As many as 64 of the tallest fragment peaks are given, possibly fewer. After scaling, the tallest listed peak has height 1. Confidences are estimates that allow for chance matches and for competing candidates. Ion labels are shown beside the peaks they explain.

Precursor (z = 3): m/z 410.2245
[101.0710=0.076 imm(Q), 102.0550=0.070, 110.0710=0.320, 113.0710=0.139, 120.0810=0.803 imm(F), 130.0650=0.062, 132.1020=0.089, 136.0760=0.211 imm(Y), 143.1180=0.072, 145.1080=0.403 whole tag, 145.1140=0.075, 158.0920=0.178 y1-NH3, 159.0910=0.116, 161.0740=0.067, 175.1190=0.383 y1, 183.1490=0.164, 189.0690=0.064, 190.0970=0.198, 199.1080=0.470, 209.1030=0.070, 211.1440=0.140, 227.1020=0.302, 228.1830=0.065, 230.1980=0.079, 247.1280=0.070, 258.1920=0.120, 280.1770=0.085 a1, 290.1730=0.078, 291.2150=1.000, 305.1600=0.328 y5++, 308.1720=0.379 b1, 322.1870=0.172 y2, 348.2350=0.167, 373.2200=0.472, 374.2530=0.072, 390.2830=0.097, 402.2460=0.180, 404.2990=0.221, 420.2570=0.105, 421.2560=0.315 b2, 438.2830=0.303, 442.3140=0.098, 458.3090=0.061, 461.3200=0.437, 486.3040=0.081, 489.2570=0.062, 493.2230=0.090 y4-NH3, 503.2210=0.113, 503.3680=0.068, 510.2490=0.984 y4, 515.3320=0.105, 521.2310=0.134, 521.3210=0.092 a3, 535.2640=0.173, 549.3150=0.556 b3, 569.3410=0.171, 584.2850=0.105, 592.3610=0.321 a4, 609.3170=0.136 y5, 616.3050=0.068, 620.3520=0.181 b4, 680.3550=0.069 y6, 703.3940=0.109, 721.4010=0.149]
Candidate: [iTRAQ4plex]-YLQAVGMFR [0.99]
PTMs: an iTRAQ 4-plex tag on the N-terminus
Calculated monoisotopic mass: 1227.6556 Da
Bond coverage: 7 of 8
Protein match: Cytoplasmic aconitate hydratase (Aco1, P28271)
Observed mass: 1227.652 Da
Order taken from the database: G6-M7

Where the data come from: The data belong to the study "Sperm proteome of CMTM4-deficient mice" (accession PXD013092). Organism: Mus musculus. Sample details: material: sperm; itraq mix: Cmtm4 knockout and wild type. The proteins were cleaved with trypsin. Mass spectrometer: Q Exactive.